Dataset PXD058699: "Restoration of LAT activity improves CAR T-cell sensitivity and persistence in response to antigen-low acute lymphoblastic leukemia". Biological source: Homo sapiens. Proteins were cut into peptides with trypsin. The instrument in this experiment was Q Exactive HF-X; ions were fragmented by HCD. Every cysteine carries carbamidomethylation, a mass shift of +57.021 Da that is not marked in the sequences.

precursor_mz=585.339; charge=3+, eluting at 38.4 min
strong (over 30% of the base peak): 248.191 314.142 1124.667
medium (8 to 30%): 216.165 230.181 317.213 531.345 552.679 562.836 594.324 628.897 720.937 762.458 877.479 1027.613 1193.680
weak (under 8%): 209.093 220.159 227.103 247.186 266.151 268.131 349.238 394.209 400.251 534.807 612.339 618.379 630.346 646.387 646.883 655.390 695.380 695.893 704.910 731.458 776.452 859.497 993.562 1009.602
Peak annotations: 248.191 [y_2], 531.345 [y_5], 618.379 [y_6], 731.458 [y_7], 1027.613 [y_10], 1124.667 [y_11], 562.836 [y_11++], 628.897 [y_12++], 720.937 [y_14++], 314.142 [b_2], 630.346 [b_5], 612.339 [b_11++], 230.181 [y_2-H2O], 1009.602 [y_10-H2O], 762.458 [y_15-H3PO4++], 216.165 [b_2-H3PO4], 400.251 [b_4-H3PO4], 877.479 [b_8-H2O], 655.390 [b_13-H3PO4++], 695.380 [b_13-H2O++], 552.679 [prec-H3PO4+++], 220.159 [int(SK(+4.03))], 266.151 [int(PPA)], 317.213 [int(PSK(+4.03))], 394.209 [int(PPAQ)], 594.324 [int(PPAQLS)]
Potential peptides:
1) K(+4.03)T(+79.97)PSK(+4.03)PPAQLSPSVPK(+4.03) (confidence 99%)
Modifications: a SILAC label on K1, phosphorylation on T2, a SILAC label on K5 and a SILAC label on K16
Monoisotopic mass: 1752.9929 Da
Protein match: DNA repair protein XRCC1 (XRCC1, P18887)
Location: 256-271
Species: Homo sapiens
Observed mass: 1752.995 Da
Order not shown by the fragments: K1-T2, P3-S4, P7-Q9, P12-V14, P15-K16